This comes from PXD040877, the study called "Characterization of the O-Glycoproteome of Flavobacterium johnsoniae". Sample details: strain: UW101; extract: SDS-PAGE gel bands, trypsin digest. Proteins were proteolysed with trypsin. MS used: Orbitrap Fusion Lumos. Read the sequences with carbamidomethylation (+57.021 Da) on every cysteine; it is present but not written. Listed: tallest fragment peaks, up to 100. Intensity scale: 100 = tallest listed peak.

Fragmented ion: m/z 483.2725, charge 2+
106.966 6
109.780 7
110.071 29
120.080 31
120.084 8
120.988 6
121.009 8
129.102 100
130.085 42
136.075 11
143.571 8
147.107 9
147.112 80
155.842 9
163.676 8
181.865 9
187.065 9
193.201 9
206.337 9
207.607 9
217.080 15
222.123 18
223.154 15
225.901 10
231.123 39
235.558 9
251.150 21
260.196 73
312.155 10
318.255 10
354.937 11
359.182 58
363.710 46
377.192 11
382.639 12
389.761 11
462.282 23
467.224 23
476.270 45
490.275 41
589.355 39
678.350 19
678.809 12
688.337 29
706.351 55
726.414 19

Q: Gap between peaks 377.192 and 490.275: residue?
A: The gap comes to 113.083. The residue that fits is leucine or isoleucine (L/I), residue mass 113.084.

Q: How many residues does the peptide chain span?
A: Residue count: 8.

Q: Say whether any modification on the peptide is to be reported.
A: Modified: yes (cyclisation to pyroglutamate on the N-terminus).

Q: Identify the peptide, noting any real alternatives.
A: (-17.03)-QKHISEIK, probability 99%

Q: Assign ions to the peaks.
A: 147.11 y1, 260.20 y2, 476.27 y4, 589.36 y5, 726.41 y6, 363.71 y6++, 377.19 b3, 490.28 b4, 706.35 b6, 129.10 y1-H2O, 130.09 y1-NH3, 222.12 b2-H2O, 359.18 b3-H2O, 688.34 b6-H2O, 462.28 a4, 678.35 a6, 217.08 internal SE, 223.15 internal HI-CO, 251.15 internal HI, 467.22 internal HISE, 110.07 imm(H)

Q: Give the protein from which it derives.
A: histidine kinase (Fjoh_3461, A5FE88), residues 296 to 303.

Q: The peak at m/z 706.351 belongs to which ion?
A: The signal at m/z 706.351 corresponds to b6, namely the first 6 residues (QKHISE), charge 1+.

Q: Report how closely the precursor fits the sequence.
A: A theoretical m/z of 483.2744 puts the error at -3.9 ppm.